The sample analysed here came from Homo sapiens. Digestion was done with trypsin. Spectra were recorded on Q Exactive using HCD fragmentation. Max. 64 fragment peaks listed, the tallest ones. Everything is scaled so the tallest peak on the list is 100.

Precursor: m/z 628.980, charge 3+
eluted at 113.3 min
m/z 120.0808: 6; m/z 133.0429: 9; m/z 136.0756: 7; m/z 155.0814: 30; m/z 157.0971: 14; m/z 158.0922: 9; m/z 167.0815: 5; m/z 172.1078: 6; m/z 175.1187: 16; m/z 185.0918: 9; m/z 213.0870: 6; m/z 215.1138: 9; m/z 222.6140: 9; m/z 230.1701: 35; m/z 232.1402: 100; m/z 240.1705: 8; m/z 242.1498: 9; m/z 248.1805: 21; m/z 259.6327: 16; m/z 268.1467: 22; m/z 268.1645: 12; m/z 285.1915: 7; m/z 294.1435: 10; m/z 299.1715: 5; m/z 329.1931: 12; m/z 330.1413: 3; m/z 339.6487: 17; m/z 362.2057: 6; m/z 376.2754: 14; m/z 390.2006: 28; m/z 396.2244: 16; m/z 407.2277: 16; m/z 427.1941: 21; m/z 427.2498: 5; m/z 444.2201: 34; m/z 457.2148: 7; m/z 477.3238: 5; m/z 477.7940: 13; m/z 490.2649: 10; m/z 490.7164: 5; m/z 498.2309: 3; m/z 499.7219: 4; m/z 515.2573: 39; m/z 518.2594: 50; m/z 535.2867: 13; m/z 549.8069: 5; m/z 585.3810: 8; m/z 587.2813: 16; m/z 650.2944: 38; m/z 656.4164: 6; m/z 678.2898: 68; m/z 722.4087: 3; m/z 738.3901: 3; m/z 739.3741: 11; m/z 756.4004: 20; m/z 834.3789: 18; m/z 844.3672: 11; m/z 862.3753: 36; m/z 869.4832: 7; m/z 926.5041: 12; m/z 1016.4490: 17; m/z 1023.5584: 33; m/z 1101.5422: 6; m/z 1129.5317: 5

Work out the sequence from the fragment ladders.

A precursor at m/z 628.980 with charge 3+ means a neutral mass of 1883.918 Da.

Here is the y series, read from the C-terminus and starting from water plus a proton (19.018):
y1 175.1187: +156.1009 = R
y2 232.1402: +57.0215 = G
y4 444.2201: +212.0799 = a gap, perhaps D + P
y5 515.2573: +71.0372 = A
y7 756.4004: +241.1431 = a gap, perhaps L/I + Q
y8 869.4832: +113.0828 = L/I
y9 926.5041: +57.0209 = G
y10 1023.5584: +97.0543 = P
Last y ion to MH+: 861.37 = a gap (residues unknown)

The b ions, taken from the N-terminus, build up from a proton (1.007):
b1 390.2006: +389.1933 = C(+57.02) with the terminal +229.16
b2 518.2594: +128.0588 = Q
b3 678.2898: +160.0304 = C(+57.02)
b5 862.3753: +184.0855 = a gap, perhaps P + S
b7 1016.4490: +154.0737 = a gap, perhaps G + P
b8 1129.5317: +113.0827 = L/I

The steps fix (+229.16)-C(+57.02)QC(+57.02)(184.0855 Da)PGL(241.1431 Da)A(212.0799 Da)GR, where a mass stands for residues that they leave open. I and L are not distinguished.

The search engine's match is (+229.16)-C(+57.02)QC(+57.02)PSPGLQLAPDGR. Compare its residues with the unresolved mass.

184.0855 = PS (calculated 184.085)
241.1431 = QL (calculated 241.143)
212.0799 = PD (calculated 212.080)
Calculated mass 1883.918 Da; observed 1883.918 Da.

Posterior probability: 99%
Annotation:
133.04 → immonium C(cam)
155.08 → PG internal
157.10 → PS-CO internal
158.09 → y1-NH3
167.08 → PS-H2O internal
175.12 → y1
185.09 → PS internal
213.09 → PD internal
215.11 → y2-NH3
222.61 → y4^2
230.17 → whole tag
232.14 → y2
242.15 → LQ internal
268.16 → PGL internal
299.17 → GLQ internal
330.14 → y3-NH3
362.21 → a1
390.20 → b1
396.22 → PGLQ internal
427.19 → y4-NH3
444.22 → y4
490.26 → a2
498.23 → y5-NH3
515.26 → y5
518.26 → b2
650.29 → a3
678.29 → b3
738.39 → y7-H2O
739.37 → y7-NH3
756.40 → y7
834.38 → a5
844.37 → b5-H2O
862.38 → b5
869.48 → y8
926.50 → y9
1016.45 → b7
1023.56 → y10
1101.54 → a8
1129.53 → b8